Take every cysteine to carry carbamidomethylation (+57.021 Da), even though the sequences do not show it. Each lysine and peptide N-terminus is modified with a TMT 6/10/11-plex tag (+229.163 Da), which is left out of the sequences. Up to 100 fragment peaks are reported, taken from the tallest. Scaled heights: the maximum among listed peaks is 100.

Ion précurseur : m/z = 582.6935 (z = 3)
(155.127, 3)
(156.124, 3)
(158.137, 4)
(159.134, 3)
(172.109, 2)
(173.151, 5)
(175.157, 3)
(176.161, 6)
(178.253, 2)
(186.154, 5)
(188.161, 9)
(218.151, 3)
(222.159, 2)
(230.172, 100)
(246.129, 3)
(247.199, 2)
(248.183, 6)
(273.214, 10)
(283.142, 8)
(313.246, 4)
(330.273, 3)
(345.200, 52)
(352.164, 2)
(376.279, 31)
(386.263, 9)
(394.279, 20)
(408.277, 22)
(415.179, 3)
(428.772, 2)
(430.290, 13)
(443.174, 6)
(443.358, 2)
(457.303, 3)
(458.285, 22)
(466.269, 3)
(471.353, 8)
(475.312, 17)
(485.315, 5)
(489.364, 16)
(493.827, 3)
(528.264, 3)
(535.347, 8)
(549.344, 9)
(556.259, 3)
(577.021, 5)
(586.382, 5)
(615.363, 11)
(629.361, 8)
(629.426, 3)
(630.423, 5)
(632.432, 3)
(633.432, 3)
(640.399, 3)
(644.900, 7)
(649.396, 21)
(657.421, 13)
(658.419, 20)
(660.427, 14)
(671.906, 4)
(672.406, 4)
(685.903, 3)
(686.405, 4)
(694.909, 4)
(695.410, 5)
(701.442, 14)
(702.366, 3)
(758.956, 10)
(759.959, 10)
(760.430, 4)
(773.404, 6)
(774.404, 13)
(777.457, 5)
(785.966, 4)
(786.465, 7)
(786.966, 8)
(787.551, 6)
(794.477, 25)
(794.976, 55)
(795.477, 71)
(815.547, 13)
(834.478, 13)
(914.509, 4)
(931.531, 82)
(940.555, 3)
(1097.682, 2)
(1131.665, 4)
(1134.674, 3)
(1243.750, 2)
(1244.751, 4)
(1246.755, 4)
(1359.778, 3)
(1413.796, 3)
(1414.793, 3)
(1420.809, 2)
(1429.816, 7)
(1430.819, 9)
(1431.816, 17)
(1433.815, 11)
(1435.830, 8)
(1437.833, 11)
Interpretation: DLKPGQCLK
Confidence in the match: confident
Chemical formula: C69[13C]12H139N16[15N]3O20S
Intensity explained: 47%
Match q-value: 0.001
Source protein: Flagellar Assembly Protein A N-terminal region domain-containing protein (Dhaf_4099, B8FTL6)
Position in protein: 392-400
Observed mass: 1745.059 Da
Stretches of unproven order: none
Explained peaks: y1 (376.279), y2 (489.364), y3 (649.396), y4 (777.457), y5 (834.478), y6 (931.531), y6(2+) (466.269), y7(2+) (644.900), y8(2+) (701.442), b1 (345.200), b2 (458.285), b3 (815.547), b3(2+) (408.277), b5(2+) (485.315), b6 (1097.682), b6(2+) (549.344), b7(2+) (629.361), b8(2+) (685.903), y2-18 (471.353), y4-17 (760.430), y6-17 (914.509), a2 (430.290), a3 (787.551), prec-17(3+) (577.021), internal-PGQ (283.142), internal-PGQC (443.174), internal-PGQCL (556.259), internal-KPGQ (640.399), tag ion (230.172), b8(2+) isotope (686.405)

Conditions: The biological material was derived from Desulfitobacterium hafniense DCB-2. Digestion protease: trypsin. Instrument: Orbitrap Fusion Lumos (fragmentation by HCD).